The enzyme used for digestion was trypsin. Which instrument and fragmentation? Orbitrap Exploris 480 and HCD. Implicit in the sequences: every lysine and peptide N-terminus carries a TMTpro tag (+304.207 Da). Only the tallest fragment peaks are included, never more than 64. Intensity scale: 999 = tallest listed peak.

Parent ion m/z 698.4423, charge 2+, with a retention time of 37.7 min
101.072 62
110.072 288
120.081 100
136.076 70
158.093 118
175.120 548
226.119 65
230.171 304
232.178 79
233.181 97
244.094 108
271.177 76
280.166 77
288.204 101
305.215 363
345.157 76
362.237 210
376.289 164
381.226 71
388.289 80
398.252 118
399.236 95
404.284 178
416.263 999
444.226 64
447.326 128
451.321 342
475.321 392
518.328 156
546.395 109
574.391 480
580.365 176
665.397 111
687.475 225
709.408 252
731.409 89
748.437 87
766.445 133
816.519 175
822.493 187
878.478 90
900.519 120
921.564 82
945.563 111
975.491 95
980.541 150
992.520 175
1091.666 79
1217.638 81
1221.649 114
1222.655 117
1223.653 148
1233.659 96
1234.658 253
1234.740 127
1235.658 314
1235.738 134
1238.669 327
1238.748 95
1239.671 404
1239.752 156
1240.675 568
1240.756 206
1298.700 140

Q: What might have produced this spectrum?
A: GLVIEEK [99%]

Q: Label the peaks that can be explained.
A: 305.22: cleaved tag; 362.24: b1; 447.33: a2; 451.32: y1; 475.32: b2; 546.40: a3; 574.39: b3; 580.37: y2; 687.48: b4; 709.41: y3; 816.52: b5; 822.49: y4; 921.56: y5; 945.56: b6
Probably mixed in: VNFTVDQIR, charge 2, m/z 698.40; its peaks: 175.12: y1; 288.20: y2; 416.26: y3; 518.33: b2; 665.40: b3; 731.41: y6; 766.45: b4; 878.48: y7; 980.54: b6; 992.52: y8